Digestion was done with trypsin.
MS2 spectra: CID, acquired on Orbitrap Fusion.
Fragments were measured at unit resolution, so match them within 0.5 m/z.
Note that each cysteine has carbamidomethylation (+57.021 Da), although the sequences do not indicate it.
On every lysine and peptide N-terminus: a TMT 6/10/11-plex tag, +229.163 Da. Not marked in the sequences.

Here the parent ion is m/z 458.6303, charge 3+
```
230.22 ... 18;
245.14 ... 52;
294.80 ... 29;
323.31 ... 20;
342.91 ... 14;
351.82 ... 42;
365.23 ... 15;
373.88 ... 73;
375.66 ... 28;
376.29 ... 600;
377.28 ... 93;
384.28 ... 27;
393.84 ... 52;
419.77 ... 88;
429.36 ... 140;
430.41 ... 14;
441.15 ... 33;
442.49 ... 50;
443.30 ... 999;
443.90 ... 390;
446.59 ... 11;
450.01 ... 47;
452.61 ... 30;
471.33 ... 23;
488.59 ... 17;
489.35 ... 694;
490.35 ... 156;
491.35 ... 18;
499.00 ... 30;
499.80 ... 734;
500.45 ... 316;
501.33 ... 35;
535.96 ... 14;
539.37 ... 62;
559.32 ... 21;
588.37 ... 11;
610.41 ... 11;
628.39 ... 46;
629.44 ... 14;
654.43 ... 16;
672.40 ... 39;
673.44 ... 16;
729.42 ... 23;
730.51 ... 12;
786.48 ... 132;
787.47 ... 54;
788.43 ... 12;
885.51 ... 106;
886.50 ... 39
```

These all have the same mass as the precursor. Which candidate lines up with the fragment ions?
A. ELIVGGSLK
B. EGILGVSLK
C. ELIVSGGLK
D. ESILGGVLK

D, that is, ESILGGVLK. The number of matched b and y ions is 4 for A, 4 for B, 4 for C and 13 for D.

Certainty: confident, 99%
Identified fragments: [(245.14, "y2²⁺"), (294.80, "y3²⁺"), (351.82, "y5²⁺"), (376.29, "y1"), (377.28, "y1 13C"), (393.84, "b6²⁺"), (443.30, "b7²⁺"), (471.33, "y2-H2O"), (489.35, "y2"), (490.35, "y2 13C"), (499.80, "b8²⁺"), (559.32, "b3"), (628.39, "y4-NH3"), (629.44, "y4-NH3 13C"), (672.40, "b4"), (673.44, "b4 13C"), (729.42, "b5"), (730.51, "b5 13C"), (786.48, "b6"), (787.47, "b6 13C"), (885.51, "b7"), (886.50, "b7 13C")]